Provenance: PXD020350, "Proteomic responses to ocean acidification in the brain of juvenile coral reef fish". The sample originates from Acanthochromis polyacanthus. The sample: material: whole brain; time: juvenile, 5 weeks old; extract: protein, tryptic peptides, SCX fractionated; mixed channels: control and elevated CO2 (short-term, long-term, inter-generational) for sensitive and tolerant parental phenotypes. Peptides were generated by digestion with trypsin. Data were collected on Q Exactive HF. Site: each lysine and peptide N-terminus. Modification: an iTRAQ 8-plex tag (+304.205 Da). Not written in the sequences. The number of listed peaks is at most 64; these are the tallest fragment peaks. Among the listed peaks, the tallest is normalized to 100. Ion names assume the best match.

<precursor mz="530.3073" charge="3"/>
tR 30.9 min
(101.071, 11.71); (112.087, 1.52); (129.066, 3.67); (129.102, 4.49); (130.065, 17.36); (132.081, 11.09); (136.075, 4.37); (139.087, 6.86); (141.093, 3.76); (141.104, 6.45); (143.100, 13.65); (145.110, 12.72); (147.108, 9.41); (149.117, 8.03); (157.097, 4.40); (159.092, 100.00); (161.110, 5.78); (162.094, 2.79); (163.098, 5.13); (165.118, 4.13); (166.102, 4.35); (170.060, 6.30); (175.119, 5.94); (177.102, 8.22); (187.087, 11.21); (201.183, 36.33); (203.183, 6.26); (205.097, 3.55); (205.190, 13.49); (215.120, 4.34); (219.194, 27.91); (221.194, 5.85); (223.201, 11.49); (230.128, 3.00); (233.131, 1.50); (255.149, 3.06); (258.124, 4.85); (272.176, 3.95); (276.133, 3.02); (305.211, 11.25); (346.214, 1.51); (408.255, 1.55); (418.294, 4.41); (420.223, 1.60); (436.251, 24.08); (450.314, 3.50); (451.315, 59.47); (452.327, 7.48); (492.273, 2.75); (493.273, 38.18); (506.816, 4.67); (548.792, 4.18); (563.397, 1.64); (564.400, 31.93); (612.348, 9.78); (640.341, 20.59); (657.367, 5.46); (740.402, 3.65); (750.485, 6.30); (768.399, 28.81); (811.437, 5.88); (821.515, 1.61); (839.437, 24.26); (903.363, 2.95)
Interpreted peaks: y1 = 451.315, y2 = 564.400, y3 = 750.485, y4 = 821.515, b1 = 436.251, b2 = 493.273, b3 = 640.341, b4 = 768.399, b5 = 839.437, a1 = 408.255, a3 = 612.348, a4 = 740.402, a5 = 811.437, int(GF-CO) = 177.102, int(GF) = 205.097, int(AW-CO) = 230.128, int(AW) = 258.124, int(FQ) = 276.133, immonium Q = 101.071, immonium W = 159.092, cleaved tag = 305.211
Putative peptide: MGFQAWLK, 99%
Modifications: only the fixed ones; Precursor error: -3.5 ppm; Matched intensity: 57%; Cleavages seen: 7 of 7; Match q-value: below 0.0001